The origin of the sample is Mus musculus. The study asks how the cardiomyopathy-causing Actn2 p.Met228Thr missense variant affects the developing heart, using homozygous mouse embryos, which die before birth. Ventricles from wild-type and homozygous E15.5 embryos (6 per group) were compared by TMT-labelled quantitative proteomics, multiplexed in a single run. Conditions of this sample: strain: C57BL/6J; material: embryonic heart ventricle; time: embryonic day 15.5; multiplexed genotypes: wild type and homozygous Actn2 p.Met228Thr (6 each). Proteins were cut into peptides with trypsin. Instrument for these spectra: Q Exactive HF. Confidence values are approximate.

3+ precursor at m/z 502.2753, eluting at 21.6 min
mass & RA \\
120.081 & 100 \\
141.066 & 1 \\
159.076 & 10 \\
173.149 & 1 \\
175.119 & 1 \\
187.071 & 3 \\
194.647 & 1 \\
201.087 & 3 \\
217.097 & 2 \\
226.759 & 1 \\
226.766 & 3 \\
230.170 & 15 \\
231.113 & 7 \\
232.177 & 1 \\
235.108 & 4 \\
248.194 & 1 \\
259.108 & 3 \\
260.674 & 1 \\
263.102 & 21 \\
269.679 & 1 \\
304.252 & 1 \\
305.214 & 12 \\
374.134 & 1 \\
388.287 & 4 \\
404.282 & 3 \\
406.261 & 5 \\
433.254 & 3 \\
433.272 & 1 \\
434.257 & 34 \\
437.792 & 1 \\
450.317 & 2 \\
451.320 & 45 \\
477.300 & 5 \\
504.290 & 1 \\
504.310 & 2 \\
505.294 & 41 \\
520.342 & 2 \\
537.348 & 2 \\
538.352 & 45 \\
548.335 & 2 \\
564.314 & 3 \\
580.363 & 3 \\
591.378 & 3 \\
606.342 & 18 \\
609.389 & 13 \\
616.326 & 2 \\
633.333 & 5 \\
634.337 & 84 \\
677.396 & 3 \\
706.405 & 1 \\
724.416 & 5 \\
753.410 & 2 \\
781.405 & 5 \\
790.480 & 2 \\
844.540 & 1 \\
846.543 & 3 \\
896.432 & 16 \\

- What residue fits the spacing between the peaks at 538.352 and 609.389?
  Measured gap 71.037 versus residue mass 71.037: a match to alanine (A).

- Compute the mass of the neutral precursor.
  M = (m/z − 1.00728) × 3 = 1503.804 Da.

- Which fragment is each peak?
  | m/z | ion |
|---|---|
| 120.081 | immonium F |
| 141.066 | AS-H2O internal |
| 159.076 | AS internal |
| 187.071 | DA internal |
| 201.087 | AE internal |
| 235.108 | FD-CO internal |
| 260.674 | y2-H2O^2 |
| 263.102 | FD internal |
| 269.679 | y2^2 |
| 305.214 | intact tag |
| 406.261 | a1 |
| 434.257 | b1 |
| 451.320 | y1 |
| 477.300 | a2 |
| 505.294 | b2 |
| 520.342 | y2-H2O |
| 538.352 | y2 |
| 591.378 | y3-H2O |
| 606.342 | a3 |
| 609.389 | y3 |
| 616.326 | b3-H2O |
| 634.337 | b3 |
| 706.405 | y4-H2O |
| 724.416 | y4 |
| 753.410 | a4 |
| 781.405 | b4 |
| 896.432 | b5 |

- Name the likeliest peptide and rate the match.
  [TMTpro]-EAEFDASK[TMTpro]
Posterior probability: 0.99
Lower-ranked matches: n/a

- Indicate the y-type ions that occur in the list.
  y1, y2, y3 and y4.